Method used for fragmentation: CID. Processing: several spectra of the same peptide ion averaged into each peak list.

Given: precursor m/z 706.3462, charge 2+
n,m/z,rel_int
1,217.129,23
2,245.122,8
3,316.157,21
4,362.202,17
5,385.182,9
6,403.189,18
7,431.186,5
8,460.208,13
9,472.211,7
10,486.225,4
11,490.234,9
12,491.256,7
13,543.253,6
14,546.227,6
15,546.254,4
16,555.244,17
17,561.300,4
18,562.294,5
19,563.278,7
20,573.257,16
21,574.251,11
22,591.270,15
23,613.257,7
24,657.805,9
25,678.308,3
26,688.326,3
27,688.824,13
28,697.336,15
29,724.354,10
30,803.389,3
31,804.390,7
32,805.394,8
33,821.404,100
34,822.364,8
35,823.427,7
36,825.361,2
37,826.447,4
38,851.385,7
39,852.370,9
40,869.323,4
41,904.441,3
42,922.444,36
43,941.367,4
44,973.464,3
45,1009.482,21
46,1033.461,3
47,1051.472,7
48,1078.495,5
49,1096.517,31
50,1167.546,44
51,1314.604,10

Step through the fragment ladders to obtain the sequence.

From precursor m/z 706.3462 and charge 2+, the neutral mass comes to 1410.678 Da.

y series (read from the C-terminus; start 19.018, water plus a proton):
y 362.202: +343.184 = an open gap
y 561.300: +199.098 = maybe A + Q; order not shown
y 724.354: +163.054 = Y
y 821.404: +97.050 = P
y 1009.482: +188.078 = maybe G + M, or S + T; order not shown
y 1096.517: +87.035 = S
y 1167.546: +71.029 = A
y 1314.604: +147.058 = F
The whole peptide (MH+) lies 97.08 above the last y ion, matching P

Take a proton (1.007) as the start and read the b series from the N-terminus:
b2 245.122: +244.115 = maybe F + P, or L/I + M; order not shown
b3 316.157: +71.035 = A
b4 403.189: +87.032 = S
b5 490.234: +87.045 = S
b6 591.270: +101.036 = T
b7 688.326: +97.056 = P
b8 851.385: +163.059 = Y

Partial sequence: PFASSTPY[199.098 Da][343.184 Da].

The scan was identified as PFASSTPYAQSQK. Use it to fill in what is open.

199.098 Da is AQ, whose residues add up to 199.096.
343.184 Da is SQK, whose residues add up to 343.186.
The peptide's calculated mass is 1410.678 Da.

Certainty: very strong
Matched peaks: y7+ at 821.404 | y11+ at 1167.546 | b9+ at 922.444 | y10+ at 1096.517 | a2+ at 217.129 | b3+ at 316.157 | y9+ at 1009.482 | b4+ at 403.189 | y3+ at 362.202 | b6-H2O+ at 573.257 | p-H2O++ at 697.336 | b6+ at 591.270 | internal PYAQ at 460.208 | b6-H2O+ 13C at 574.251 | y6+ at 724.354 | y12+ at 1314.604 | b4-H2O+ at 385.182 | b5+ at 490.234 | y12++ at 657.805 | b2+ at 245.122 | a6+ at 563.278 | b5-H2O+ at 472.211 | b8+ at 851.385 | y7-NH3+ at 804.390 | y10-H2O+ at 1078.495 | y5+ at 561.300 | y7-H2O+ at 803.389 | b7+ at 688.326 | b9-H2O+ at 904.441 | b10-NH3+ at 1033.461